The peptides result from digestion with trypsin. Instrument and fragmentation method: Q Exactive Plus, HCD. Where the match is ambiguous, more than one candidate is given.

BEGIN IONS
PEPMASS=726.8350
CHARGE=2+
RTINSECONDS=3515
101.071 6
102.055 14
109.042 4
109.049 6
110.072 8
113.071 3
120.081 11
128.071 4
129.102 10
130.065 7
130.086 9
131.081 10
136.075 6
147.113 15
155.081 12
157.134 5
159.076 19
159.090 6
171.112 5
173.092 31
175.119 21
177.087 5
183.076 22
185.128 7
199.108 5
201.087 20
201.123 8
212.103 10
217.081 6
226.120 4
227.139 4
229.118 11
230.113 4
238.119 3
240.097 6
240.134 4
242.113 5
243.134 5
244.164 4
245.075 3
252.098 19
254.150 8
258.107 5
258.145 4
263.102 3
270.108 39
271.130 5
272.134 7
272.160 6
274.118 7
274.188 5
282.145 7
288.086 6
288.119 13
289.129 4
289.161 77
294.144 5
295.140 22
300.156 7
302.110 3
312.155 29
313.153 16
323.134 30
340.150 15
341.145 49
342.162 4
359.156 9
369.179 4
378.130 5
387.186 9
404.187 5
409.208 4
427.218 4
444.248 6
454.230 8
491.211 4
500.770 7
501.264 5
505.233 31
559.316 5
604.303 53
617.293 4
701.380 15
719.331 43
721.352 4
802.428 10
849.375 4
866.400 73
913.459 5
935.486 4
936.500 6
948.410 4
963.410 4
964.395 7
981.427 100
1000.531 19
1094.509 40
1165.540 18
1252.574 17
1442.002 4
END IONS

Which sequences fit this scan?
EASALDFDVTDNR - 99%

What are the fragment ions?
102.055 [a(1)]; 120.081 [immonium F]; 131.081 [AS-CO internal]; 157.134 [AL-CO internal]; 159.076 [AS internal]; 173.092 [a(2)]; 175.119 [y(1)]; 183.076 [b(2)-H2O]; 185.128 [AL internal]; 201.087 [b(2)]; 201.123 [VT internal]; 212.103 [ASA-H2O internal]; 217.081 [TD internal]; 229.118 [LD internal]; 230.113 [ASA internal]; 254.150 [SAL-H2O internal]; 263.102 [DF internal]; 270.108 [b(3)-H2O]; 272.134 [y(2)-NH3]; 272.160 [SAL internal]; 288.119 [b(3)]; 289.161 [y(2)]; 300.156 [ALD internal]; 341.145 [b(4)-H2O]; 359.156 [b(4)]; 378.130 [DFD internal]; 387.186 [SALD internal]; 404.187 [y(3)]; 454.230 [b(5)-H2O]; 491.211 [y(8)(2+)]; 505.233 [y(4)]; 604.303 [y(5)]; 719.331 [y(6)]; 866.400 [y(7)]; 963.410 [y(8)-H2O]; 964.395 [y(8)-NH3]; 981.427 [y(8)]; 1094.509 [y(9)]; 1165.540 [y(10)]; 1252.574 [y(11)]